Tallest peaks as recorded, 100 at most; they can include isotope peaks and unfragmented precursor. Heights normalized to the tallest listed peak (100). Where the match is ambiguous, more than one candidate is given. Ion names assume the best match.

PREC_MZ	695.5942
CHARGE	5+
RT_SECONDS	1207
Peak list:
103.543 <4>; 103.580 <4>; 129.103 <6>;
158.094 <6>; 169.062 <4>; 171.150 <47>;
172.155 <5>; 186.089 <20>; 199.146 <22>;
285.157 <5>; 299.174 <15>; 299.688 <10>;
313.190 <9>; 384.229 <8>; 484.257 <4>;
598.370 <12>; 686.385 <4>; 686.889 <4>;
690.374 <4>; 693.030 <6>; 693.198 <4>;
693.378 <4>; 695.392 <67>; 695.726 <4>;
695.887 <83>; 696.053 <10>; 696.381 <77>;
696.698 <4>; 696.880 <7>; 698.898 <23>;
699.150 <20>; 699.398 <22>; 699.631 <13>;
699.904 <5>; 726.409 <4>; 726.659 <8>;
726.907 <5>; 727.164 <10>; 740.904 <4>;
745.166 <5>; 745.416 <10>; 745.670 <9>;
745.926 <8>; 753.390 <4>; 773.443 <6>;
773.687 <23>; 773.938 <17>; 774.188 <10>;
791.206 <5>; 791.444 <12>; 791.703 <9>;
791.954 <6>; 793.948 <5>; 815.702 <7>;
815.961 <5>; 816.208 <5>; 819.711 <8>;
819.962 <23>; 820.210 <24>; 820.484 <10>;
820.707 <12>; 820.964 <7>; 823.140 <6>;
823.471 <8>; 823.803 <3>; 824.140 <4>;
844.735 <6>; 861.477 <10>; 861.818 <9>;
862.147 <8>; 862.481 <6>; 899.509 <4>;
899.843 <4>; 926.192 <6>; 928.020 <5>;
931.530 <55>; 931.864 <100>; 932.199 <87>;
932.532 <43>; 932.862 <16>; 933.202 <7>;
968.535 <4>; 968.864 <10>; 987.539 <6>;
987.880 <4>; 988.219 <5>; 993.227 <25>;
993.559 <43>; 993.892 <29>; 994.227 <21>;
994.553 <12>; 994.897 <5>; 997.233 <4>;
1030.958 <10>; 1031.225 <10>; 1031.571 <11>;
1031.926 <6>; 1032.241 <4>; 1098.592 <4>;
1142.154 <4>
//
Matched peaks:
598.370,y6
299.688,y6^2
820.484,y15^2
928.020,y17^2 +TN
823.140,y23^3
861.477,y24^3 +D
931.530,y26^3 +PI
993.227,y28^3 +GQ
199.146,b2 +VV
313.190,b3 +N
384.229,b4 +A
158.094,y1-NH3
171.150,a2
285.157,internal VNA
299.174,internal NAL
172.155,a2 M+1
823.471,y23^3 M+1
823.803,y23^3 M+2
824.140,y23^3 M+3
861.818,y24^3 M+1
862.147,y24^3 M+2
862.481,y24^3 M+3
931.864,y26^3 M+1
932.199,y26^3 M+2
932.532,y26^3 M+3
993.559,y28^3 M+1
993.892,y28^3 M+2
994.227,y28^3 M+3
Proposed sequence: VVNALGQPIDGKGEIKTNKYRPIESPAPGVVAR [90%]
Elemental formula: C154H257N45O46
Monoisotopic mass: 3472.9154 Da
Error: +5.5 ppm
Bond coverage: 10 of 32
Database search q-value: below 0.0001
Protein match: ATP synthase subunit alpha (atpA, A0A8S0W1Q7)
Species: Acididesulfobacillus acetoxydans
Precursor neutral mass: 3472.935 Da
Stretches of unproven order: G6-Q7, P8-I9, G11-K16, T17-N18, K19-A27, P28-R33

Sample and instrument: This one is from Acididesulfobacillus acetoxydans. Experimental condition: strain: DSM 29876; material: cells; medium: anoxic basal medium with glycerol and yeast extract; time: mid-exponential phase; treatment: sulfate as electron acceptor (20 mM sulfate). Protease for the digest: trypsin. How were the spectra acquired? On Orbitrap Exploris 480, using HCD.